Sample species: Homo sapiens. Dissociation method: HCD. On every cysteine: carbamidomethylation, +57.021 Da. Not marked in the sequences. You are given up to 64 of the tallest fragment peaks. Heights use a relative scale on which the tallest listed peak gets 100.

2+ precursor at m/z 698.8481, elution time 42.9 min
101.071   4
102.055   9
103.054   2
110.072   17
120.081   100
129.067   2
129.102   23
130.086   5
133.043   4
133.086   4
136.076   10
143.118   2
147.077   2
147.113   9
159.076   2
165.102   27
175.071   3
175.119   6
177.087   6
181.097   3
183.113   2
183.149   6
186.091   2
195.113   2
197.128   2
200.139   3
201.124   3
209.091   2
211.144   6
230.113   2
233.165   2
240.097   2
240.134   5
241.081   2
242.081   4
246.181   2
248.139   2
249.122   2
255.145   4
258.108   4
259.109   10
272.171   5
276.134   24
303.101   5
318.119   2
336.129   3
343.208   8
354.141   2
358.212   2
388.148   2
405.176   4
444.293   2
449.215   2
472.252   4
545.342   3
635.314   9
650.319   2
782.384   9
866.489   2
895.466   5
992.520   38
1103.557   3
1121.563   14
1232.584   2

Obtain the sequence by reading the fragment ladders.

Precursor at m/z 698.8481 and 2+, hence neutral mass 1395.682 Da.

Beginning at water plus a proton (19.018), read the y ions from the C-terminus:
y1 175.119: +156.101 = R
y2 272.171: +97.052 = P
y3 343.208: +71.037 = A
y4 472.252: +129.044 = E
y5 635.314: +163.062 = Y
y6 782.384: +147.070 = F
y7 895.466: +113.082 = L/I
y8 992.520: +97.054 = P
y9 1121.563: +129.043 = E
From the last y ion to the whole peptide (MH+): 275.13 = maybe F + Q, or K + M(+15.99); order not shown

b ions: N-terminus first, starting mass one proton (1.007):
b2 276.134: +275.127 = maybe F + Q, or K + M(+15.99); order not shown
b3 405.176: +129.042 = E

Combined: [gap 275.127]EPLFYEAPR. These steps give only the mass of each gap. I and L are not distinguished.

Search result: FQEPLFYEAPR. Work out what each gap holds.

- FQ: calculated 275.127, observed 275.127
Total: 1395.682 Da calculated, 1395.682 Da from the precursor.

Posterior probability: 0.99
Peak labels: immonium Q (101.071) | immonium E (102.055) | immonium F (120.081) | immonium Y (136.076) | y1 (175.119) | int PL-CO (183.149) | int PL (211.144) | int QE-CO (230.113) | int QE-H2O (240.097) | a2 (248.139) | y2-NH3 (255.145) | int QE (258.108) | b2-NH3 (259.109) | y2 (272.171) | b2 (276.134) | y3 (343.208) | int PLF (358.212) | b3-NH3 (388.148) | b3 (405.176) | y4 (472.252) | y5 (635.314) | int PLFYE (650.319) | y6 (782.384) | y7 (895.466) | y8 (992.520) | y9-H2O (1103.557) | y9 (1121.563) | y10-NH3 (1232.584)